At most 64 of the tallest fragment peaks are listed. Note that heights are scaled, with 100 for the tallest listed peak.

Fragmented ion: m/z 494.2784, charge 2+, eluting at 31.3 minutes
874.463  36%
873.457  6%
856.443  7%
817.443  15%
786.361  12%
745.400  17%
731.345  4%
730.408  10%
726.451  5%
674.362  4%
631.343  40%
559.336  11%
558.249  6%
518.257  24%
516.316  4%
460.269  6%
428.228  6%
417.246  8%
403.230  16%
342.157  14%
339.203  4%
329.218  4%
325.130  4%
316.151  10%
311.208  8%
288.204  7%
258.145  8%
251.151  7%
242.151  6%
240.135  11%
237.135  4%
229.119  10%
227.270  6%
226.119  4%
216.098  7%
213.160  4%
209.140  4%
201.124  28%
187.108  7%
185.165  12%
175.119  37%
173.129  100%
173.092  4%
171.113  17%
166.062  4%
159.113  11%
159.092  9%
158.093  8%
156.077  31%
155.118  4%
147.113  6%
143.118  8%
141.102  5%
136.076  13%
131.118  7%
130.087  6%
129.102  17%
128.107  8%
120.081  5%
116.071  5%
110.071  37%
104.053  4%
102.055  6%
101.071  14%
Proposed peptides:
  LGSVIDIDR (confidence 99%)
PTMs: none | Chemical formula: C42H74N12O15 | Backbone bonds with an ion: 7 of 8 | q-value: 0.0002 | Termini: one end was not made by the enzyme
Labelled peaks: 631.343 y(5), 175.119 y(1), 874.463 y(8), 518.257 y(4), 171.113 b(2), 403.230 y(3), 817.443 y(7), 240.135 b(3)-18, 730.408 y(6), 258.145 b(3), 143.118 a(2), 158.093 y(1)-17, 339.203 b(4)-18

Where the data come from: Peptides were produced with trypsin as the protease. Precursors were fragmented using HCD.